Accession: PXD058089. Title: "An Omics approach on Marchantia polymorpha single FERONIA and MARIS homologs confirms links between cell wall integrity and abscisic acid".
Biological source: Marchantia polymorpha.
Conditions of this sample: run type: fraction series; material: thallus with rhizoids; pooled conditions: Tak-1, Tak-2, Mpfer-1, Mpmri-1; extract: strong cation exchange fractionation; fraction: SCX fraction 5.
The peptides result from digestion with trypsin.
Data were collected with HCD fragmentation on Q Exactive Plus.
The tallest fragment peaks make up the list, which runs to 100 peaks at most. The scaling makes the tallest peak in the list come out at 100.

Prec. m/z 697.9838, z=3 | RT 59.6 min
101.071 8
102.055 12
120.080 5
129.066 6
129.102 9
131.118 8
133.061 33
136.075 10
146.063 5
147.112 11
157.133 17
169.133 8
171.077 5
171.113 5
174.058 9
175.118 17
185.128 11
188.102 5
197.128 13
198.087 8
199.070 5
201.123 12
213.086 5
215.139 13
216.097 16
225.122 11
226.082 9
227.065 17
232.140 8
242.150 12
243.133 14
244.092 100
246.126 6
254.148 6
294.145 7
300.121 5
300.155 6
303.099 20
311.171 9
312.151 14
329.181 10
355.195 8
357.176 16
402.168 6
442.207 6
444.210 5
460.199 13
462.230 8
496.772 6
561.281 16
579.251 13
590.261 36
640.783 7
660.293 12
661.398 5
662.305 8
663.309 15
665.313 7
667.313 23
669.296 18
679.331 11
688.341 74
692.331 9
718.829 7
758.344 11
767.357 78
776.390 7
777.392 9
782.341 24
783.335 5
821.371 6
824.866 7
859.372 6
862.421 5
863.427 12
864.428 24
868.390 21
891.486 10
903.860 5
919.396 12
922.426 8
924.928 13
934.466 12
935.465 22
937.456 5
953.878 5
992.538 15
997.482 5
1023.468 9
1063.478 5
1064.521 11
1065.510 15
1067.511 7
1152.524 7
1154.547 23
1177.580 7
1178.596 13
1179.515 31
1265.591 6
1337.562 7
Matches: {"DQLSDPVGTPYHN(deam)GGGASYR": "very high"}
PTMs: deamidation on N13
Backbone bonds with an ion: 12 of 19
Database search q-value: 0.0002
Peak identities: 175.118 [y1 +R], 667.313 [y7], 782.341 [y8 +N(deam)], 919.396 [y9 +H], 460.199 [y9++], 1179.515 [y11 +PY], 590.261 [y11++], 640.783 [y12++ +T], 669.296 [y13++ +G], 718.829 [y14++ +V], 767.357 [y15++ +P], 824.866 [y16++ +D], 868.390 [y17++ +S], 924.928 [y18++ +L], 244.092 [b2 +DQ], 357.176 [b3 +L], 444.210 [b4 +S], 660.293 [y13-H2O++], 758.344 [y15-H2O++], 859.372 [y17-H2O++], 226.082 [b2-H2O], 227.065 [b2-NH3], 216.097 [a2], 329.181 [a3], 129.066 [int(GA)], 169.133 [int(PV-CO)], 197.128 [int(PV)], 201.123 [int(LS)], 213.086 [int(DP)], 242.150 [int(QL)], 254.148 [int(PVG)], 355.195 [int(PVGT)], 101.071 [imm(Q)], 136.075 [imm(Y)]